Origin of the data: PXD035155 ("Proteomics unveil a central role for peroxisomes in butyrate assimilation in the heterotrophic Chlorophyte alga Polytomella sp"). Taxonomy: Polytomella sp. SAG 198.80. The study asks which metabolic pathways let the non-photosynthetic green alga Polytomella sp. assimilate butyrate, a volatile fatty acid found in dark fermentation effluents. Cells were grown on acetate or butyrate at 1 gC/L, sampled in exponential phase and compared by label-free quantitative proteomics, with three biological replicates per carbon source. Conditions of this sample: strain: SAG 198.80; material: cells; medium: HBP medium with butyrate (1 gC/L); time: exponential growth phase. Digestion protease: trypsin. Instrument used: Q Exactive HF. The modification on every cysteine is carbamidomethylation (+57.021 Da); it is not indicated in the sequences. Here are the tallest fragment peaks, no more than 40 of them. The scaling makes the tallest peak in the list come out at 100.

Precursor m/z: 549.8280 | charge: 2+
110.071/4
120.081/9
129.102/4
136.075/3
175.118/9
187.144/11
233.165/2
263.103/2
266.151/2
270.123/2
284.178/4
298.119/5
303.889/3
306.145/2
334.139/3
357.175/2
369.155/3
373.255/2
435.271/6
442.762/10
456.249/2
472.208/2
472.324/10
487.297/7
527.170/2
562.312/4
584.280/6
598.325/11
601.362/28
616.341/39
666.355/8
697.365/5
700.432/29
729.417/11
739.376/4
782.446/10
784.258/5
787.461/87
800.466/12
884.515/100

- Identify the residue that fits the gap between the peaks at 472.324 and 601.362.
  Between the peaks lies a gap of 129.038, matching glutamate (E), for which the residue mass is 129.043.

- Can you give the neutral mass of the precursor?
  From (m/z − 1.00728) × 2 we get 1097.641 Da.

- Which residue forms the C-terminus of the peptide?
  That is arginine (R).

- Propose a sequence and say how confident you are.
  TLPSVEALLR
How sure: 0.99

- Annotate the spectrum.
  175.118: y1 | 187.144: a2 | 442.762: y8++ | 472.324: y4 | 601.362: y5 | 700.432: y6 | 787.461: y7 | 884.515: y8

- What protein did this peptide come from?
  Sucrose phosphatase-like domain-containing protein (PPAR00522_LOCUS18702, A0A7S0YPN1, Polytomella parva), residues 299 to 308.